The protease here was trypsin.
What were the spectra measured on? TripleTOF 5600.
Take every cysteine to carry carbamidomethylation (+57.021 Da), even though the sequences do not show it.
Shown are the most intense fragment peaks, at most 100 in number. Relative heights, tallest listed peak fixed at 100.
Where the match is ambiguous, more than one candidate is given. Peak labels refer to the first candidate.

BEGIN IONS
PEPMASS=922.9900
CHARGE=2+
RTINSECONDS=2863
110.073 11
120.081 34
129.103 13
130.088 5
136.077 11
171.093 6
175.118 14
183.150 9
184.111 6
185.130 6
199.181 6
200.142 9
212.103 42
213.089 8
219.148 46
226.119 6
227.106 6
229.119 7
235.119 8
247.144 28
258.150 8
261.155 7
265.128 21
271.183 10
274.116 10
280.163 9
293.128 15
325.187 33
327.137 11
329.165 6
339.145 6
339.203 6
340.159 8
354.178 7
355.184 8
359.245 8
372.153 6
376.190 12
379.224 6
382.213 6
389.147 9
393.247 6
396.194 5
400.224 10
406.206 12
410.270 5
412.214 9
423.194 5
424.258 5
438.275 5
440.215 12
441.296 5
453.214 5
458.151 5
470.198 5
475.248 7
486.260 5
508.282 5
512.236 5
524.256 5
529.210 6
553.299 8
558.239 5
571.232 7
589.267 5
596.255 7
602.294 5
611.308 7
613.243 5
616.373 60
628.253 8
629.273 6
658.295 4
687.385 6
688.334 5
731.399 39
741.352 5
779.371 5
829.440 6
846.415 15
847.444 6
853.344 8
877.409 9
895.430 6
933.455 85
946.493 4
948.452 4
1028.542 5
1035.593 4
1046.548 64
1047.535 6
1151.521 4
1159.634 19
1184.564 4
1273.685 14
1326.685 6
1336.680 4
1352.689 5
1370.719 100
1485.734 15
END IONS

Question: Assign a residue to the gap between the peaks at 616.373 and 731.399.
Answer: Here the gap is 115.026, a match for aspartate (D) with its residue mass of 115.027.

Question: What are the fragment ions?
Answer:
  175.118 y1 +R
  359.245 y3 +AL
  616.373 y6 +GTV
  731.399 y7 +D
  846.415 y8 +D
  933.455 y9 +S
  1046.548 y10 +L
  1159.634 y11 +L
  1273.685 y12 +N
  1370.719 y13 +P
  1485.734 y14 +D
  247.144 b2 +VF
  475.248 b4 +LD
  1028.542 y10-18
  1352.689 y13-18
  219.148 a2
  212.103 internal PN
  229.119 internal LD
  325.187 internal PNL
  120.081 F immonium

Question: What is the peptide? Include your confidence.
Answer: VFLDPNLLSDDGTVALR
Chance of being right: 99%

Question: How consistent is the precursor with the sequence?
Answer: Computed m/z 922.9913, giving -1.4 ppm error.